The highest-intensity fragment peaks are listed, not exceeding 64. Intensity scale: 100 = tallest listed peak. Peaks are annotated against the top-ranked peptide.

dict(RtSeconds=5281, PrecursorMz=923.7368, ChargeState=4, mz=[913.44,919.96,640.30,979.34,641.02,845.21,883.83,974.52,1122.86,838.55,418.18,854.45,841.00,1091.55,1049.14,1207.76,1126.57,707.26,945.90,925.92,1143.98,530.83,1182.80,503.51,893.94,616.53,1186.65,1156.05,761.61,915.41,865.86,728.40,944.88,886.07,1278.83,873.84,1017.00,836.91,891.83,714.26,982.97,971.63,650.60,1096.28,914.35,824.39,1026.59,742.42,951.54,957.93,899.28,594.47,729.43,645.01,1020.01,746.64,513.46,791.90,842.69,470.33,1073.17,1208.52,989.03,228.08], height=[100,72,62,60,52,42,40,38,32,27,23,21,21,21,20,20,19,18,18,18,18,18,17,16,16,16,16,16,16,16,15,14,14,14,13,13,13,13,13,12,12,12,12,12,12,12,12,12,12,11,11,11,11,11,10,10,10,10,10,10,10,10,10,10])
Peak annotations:
y5 616.53
y7 +IL 842.69
y8 +E 971.63
y11 +PPL 1278.83
y11 2+ 640.30
y13 2+ +DK 761.61
y17 2+ 925.92
y18 2+ +P 974.52
y20 2+ +PH 1091.55
y27 3+ 979.34
b4 418.18
b18 2+ 957.93
b22 2+ 1143.98
b23 2+ +K 1207.76
Candidates: {"[Carbamyl]-SADTINLTADPNRVPHPAVTGDKPPLEILLC[Carbamidomethyl]APR": 0.75}
Precursor neutral mass: 3690.918 Da

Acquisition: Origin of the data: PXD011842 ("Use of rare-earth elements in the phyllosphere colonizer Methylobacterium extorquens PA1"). The biological material was derived from Methylorubrum extorquens PA1. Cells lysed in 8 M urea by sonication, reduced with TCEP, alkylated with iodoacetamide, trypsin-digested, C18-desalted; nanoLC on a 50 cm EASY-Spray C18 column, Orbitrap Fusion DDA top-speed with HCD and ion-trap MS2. Experimental condition: strain: PA1; material: bacterial cells. The digest was prepared with trypsin. Acquired on Orbitrap Fusion with HCD. Fragment masses are of low resolution, good to about 0.5 m/z.